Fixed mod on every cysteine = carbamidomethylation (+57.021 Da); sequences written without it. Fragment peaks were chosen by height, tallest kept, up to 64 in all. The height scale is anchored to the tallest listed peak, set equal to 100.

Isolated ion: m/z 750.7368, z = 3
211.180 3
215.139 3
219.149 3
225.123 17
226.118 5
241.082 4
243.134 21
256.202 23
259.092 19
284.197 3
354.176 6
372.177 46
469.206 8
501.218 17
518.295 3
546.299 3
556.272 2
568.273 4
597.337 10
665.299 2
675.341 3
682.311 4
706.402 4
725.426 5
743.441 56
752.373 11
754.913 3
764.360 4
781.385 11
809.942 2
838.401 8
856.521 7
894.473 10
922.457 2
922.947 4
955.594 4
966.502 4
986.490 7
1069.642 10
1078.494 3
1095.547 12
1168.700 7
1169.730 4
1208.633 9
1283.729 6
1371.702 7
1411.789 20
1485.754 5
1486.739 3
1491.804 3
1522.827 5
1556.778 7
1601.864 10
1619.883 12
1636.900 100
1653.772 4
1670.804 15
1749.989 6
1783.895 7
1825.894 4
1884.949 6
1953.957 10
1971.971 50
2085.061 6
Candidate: [+42.0106]-SIEEIPQGADVNVIPKNEKK
Reliability: high, 99%
Alternative assignments: none
Mods: acetylation on the N-terminus
Chemical formula: C98H164N26O34
Calculated mass: 2249.1903 Da
Error: -0.8 ppm
Bond coverage: 12 of 19
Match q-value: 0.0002
Species: Candida albicans
Residues whose order the peaks leave open: S1-I2, P6-Q7, G8-A9, P15-K16, N17-K20
Fragment matches: 1636.900 y_15; 743.441 y_6; 372.177 b_3; 243.134 b_2; 1411.789 y_13; 259.092 internal EE; 501.218 b_4; 225.123 b_2-H2O; 1619.883 y_15-NH3; 597.337 internal PKNEK; 1069.642 y_9; 469.206 internal PQGAD; 856.521 y_7; 1168.700 y_10; 1283.729 y_11; 1749.989 y_16; 354.176 internal PQGA; 725.426 y_6-H2O; 226.118 internal PQ; 1522.827 y_14-NH3; 955.594 y_8; 706.402 y_13++; 568.273 internal PQGADV; 241.082 internal EE-H2O; 518.295 y_4; 215.139 a_2; 809.942 y_15-H2O++

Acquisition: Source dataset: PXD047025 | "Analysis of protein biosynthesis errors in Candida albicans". This one is from Candida albicans. Sample details: strain: T0; genotype: wild type; material: cells; medium: YPD; time: exponential phase (OD 1.0-1.5). Digestion of the proteins employed trypsin. Measurements were performed with Q Exactive as the instrument.